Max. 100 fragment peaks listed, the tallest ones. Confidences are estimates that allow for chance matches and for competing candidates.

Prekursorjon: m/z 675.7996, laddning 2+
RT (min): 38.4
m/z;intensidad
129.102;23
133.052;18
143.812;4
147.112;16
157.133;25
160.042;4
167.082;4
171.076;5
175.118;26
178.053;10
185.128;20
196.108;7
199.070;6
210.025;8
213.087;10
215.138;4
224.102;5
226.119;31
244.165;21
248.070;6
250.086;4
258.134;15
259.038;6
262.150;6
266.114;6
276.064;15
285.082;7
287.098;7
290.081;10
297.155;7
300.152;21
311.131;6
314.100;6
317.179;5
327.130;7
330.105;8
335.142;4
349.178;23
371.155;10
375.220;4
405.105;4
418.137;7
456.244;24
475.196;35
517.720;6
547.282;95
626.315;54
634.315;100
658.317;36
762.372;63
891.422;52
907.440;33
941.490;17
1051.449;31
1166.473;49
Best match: LADC[Carbamidomethyl]EQSPTSSR (near certain)
Modified residues: carbamidomethylation on C4
Formula: C52H87N17O23S
Calculated monoisotopic mass: 1349.5881 Da
Error: -2.6 ppm
Matched intensity: 53%
Bonds covered: 9 of 11
Organism: Homo sapiens
Neutral mass: 1349.585 Da
Residues whose order the peaks leave open: L1-A2, P8-T9
Peak identities: [(175.118, "y1"), (262.150, "y2"), (349.178, "y3"), (547.282, "y5"), (634.315, "y6"), (762.372, "y7"), (891.422, "y8"), (1051.449, "y9"), (1166.473, "y10"), (185.128, "b2"), (300.152, "b3"), (157.133, "a2"), (248.070, "int. DC[Carbamidomethyl]-CO"), (276.064, "int. DC[Carbamidomethyl]"), (290.081, "int. C[Carbamidomethyl]E"), (405.105, "int. DC[Carbamidomethyl]E"), (418.137, "int. C[Carbamidomethyl]EQ")]

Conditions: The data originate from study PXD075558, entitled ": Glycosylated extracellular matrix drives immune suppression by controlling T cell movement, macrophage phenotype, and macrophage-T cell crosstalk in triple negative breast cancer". The sample analysed here came from Homo sapiens. The proteins had been digested by trypsin. The mass spectrometer was Q Exactive.